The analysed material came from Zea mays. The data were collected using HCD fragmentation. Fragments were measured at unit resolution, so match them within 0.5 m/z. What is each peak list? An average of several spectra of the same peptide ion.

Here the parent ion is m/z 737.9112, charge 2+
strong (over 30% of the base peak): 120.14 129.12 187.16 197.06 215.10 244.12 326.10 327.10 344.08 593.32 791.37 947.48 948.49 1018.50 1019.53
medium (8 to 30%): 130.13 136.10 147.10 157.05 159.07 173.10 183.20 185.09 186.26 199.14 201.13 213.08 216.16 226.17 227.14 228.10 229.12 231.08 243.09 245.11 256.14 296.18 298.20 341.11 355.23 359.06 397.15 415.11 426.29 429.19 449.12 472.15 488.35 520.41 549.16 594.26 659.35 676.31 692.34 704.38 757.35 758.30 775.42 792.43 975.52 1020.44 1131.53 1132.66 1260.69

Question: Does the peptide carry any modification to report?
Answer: No, none.

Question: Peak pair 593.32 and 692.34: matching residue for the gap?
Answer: The observed gap, 99.02, agrees with the residue mass of valine (V), 99.07.

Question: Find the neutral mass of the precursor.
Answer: 1473.808 Da, which is the difference m/z − 1.00728 multiplied by 2.

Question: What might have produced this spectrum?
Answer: ITEIAGVVVSFDPK [0.99]

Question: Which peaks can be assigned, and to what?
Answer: 120.14 is imm F, 129.12 is y1-H2O, 147.10 is y1, 187.16 is a2, 197.06 is b2-H2O, 215.10 is b2, 226.17 is y2-H2O, 244.12 is y2, 326.10 is b3-H2O, 341.11 is y3-H2O, 344.08 is b3, 359.06 is y3, 429.19 is a4, 593.32 is y5, 594.26 is y5 13C, 692.34 is y6, 791.37 is y7, 792.43 is y7 13C, 947.48 is y9, 948.49 is y9 13C, 1018.50 is y10, 1131.53 is y11, 1132.66 is y11 13C, 1260.69 is y12

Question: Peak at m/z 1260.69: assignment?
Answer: m/z 1260.69 is identified as y12, representing the last 12 residues (EIAGVVVSFDPK), charge 1+.

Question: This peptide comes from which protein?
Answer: Glutamine synthetase root isozyme 2 (GLN2, P38560), residues 223 to 236.